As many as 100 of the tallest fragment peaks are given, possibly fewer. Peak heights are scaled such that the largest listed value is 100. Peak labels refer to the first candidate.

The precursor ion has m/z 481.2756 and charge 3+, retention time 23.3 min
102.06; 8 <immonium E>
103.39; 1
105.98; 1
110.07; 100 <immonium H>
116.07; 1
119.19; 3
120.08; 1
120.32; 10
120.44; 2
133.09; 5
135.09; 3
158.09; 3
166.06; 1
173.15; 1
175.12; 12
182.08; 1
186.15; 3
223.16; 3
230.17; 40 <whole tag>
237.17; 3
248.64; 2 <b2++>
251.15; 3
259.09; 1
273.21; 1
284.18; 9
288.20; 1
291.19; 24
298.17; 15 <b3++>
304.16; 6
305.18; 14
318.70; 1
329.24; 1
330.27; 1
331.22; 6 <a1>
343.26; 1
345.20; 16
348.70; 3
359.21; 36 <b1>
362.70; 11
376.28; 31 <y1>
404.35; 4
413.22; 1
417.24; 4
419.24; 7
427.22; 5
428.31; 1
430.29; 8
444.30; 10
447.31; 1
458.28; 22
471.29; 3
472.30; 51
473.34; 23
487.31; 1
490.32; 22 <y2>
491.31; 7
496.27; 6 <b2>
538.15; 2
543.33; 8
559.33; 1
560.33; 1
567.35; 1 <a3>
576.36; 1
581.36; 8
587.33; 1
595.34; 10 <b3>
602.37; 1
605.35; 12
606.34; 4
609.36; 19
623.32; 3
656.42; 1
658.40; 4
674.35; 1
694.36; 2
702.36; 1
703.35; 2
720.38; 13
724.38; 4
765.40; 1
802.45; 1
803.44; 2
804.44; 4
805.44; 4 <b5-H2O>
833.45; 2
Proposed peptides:
* (+229.16)-EHVDLENK(+229.16) (0.80)
* something else (0.20)
Measured neutral mass: 1440.805 Da

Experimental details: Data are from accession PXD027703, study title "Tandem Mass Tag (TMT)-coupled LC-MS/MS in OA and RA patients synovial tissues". The origin of the sample is Homo sapiens. The sample: run type: fraction series; material: synovial tissue; mixed groups: rheumatoid arthritis pools and osteoarthritis pools; extract: high pH reversed-phase peptide fraction. Digestion of the proteins employed trypsin. Recorded with HCD fragmentation (instrument: Q Exactive).